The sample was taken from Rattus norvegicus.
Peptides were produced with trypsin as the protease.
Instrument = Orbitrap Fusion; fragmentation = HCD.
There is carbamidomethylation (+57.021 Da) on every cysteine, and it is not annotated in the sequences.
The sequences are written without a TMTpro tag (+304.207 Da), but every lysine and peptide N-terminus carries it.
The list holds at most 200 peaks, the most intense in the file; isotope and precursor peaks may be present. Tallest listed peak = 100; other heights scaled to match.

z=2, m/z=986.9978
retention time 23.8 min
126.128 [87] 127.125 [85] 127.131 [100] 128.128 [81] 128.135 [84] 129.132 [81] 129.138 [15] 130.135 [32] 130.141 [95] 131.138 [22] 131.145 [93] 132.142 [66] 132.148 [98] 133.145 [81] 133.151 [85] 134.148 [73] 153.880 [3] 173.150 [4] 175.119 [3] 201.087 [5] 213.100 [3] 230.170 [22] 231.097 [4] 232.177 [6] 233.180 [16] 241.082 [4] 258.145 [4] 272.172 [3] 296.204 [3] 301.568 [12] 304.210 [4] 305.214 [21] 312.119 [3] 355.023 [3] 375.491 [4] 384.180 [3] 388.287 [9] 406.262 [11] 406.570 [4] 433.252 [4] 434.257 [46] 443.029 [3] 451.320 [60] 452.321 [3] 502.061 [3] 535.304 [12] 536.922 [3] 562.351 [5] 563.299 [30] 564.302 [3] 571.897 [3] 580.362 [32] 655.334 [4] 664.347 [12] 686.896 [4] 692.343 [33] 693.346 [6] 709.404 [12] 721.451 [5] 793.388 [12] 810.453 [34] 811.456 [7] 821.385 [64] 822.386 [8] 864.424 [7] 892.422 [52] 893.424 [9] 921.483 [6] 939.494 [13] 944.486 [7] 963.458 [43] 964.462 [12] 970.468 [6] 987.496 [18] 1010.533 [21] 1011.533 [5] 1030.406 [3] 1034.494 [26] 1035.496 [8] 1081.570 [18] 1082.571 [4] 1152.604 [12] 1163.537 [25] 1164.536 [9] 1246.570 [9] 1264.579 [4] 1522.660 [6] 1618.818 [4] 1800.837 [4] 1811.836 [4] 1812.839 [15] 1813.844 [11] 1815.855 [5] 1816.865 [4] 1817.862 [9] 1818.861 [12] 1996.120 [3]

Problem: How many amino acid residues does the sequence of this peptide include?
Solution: It contains 12 residues.

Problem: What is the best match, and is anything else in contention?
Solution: EEEEAAAETEEK
ID confidence: confident

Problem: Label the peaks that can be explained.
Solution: 126.128 (reporter); 127.125 (reporter); 127.131 (reporter); 128.128 (reporter); 128.135 (reporter); 129.132 (reporter); 129.138 (reporter); 130.135 (reporter); 130.141 (reporter); 131.138 (reporter); 131.145 (reporter); 132.142 (reporter); 132.148 (reporter); 133.145 (reporter); 133.151 (reporter); 134.148 (reporter); 201.087 (internal-EA); 231.097 (internal-ET); 305.214 (cleaved tag); 406.262 (a1); 434.257 (b1); 451.320 (y1); 452.321 (y1 isotope); 535.304 (a2); 562.351 (y2-H2O); 563.299 (b2); 564.302 (b2 isotope); 580.362 (y2); 664.347 (a3); 692.343 (b3); 693.346 (b3 isotope); 709.404 (y3); 793.388 (a4); 810.453 (y4); 811.456 (y4 isotope); 821.385 (b4); 822.386 (b4 isotope); 864.424 (a5); 892.422 (b5); 893.424 (b5 isotope); 921.483 (y5-H2O); 939.494 (y5); 963.458 (b6); 964.462 (b6 isotope); 1010.533 (y6); 1011.533 (y6 isotope); 1034.494 (b7); 1035.496 (b7 isotope); 1081.570 (y7); 1082.571 (y7 isotope); 1152.604 (y8); 1163.537 (b8); 1164.536 (b8 isotope); 1246.570 (b9-H2O); 1264.579 (b9); 1522.660 (b11)

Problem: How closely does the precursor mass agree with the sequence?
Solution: The theoretical value, m/z 986.9958, yields a relative error of +2.1 ppm.

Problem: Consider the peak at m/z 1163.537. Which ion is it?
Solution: m/z 1163.537 is assigned as b8, that is, the first 8 residues (EEEEAAAE), charge 1+.

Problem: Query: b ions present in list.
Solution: b1, b2, b3, b4, b5, b6, b7, b8, b9 and b11.